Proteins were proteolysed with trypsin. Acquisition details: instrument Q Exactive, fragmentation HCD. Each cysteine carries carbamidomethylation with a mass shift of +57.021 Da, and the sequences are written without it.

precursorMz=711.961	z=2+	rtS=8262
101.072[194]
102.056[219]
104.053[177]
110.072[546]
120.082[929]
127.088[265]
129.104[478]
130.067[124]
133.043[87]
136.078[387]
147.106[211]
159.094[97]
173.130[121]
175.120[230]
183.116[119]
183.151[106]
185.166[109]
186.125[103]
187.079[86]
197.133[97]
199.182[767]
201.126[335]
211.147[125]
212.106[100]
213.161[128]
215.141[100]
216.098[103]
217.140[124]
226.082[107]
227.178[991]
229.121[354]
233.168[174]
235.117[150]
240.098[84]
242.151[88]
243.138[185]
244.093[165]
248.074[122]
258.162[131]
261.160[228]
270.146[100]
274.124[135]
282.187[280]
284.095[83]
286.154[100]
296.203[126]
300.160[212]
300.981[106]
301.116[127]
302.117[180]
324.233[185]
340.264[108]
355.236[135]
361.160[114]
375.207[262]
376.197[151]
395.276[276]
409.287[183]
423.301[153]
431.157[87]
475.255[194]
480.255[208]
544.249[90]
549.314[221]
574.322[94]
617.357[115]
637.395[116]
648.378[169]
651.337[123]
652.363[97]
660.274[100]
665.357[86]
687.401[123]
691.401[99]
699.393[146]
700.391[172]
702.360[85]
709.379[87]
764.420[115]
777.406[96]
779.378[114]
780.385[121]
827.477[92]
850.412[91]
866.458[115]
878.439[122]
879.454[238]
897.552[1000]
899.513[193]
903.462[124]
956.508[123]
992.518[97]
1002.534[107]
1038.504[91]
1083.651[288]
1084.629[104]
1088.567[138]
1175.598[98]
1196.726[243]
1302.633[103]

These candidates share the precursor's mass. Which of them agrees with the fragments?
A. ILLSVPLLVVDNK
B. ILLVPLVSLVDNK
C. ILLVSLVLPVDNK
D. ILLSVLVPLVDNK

A.

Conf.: confident, 99%
Peak labels:
261.160 y2
475.255 y4
574.322 y5
687.401 y6
897.552 y8
1083.651 y10
1196.726 y11
227.178 b2
340.264 b3
129.104 y1-H2O
409.287 b4-H2O
199.182 a2
324.233 internal PLL
423.301 internal VPLL
637.395 internal PLLVVD